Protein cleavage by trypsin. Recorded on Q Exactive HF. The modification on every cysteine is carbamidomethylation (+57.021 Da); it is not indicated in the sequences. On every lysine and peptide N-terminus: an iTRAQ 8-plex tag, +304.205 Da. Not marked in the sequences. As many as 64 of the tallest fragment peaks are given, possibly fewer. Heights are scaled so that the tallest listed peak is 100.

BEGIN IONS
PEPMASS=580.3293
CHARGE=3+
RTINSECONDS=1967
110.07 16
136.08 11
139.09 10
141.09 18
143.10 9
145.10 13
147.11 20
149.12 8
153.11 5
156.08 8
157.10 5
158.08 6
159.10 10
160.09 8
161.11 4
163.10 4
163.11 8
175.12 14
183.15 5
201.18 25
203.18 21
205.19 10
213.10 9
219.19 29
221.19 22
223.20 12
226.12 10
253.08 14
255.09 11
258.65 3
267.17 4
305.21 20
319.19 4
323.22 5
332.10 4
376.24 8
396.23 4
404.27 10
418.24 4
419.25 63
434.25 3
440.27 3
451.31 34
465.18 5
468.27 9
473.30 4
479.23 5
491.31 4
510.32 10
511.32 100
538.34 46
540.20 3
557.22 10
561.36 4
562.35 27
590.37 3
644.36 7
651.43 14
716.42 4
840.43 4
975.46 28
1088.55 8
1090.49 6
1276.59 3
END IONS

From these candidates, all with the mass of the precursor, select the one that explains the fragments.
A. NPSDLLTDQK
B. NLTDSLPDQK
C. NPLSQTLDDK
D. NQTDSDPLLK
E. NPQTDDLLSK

Answer: E
Per candidate, the matched b and y ions number 3 for A, 3 for B, 3 for C, 2 for D and 8 for E.

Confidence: 0.99
Matched peaks: 332.10 int. TDD | 419.25 b1 | 440.27 y5^2 | 451.31 y1 | 538.34 y2 | 557.22 int. PQTDD | 644.36 b3 | 651.43 y3 | 975.46 b6 | 1088.55 b7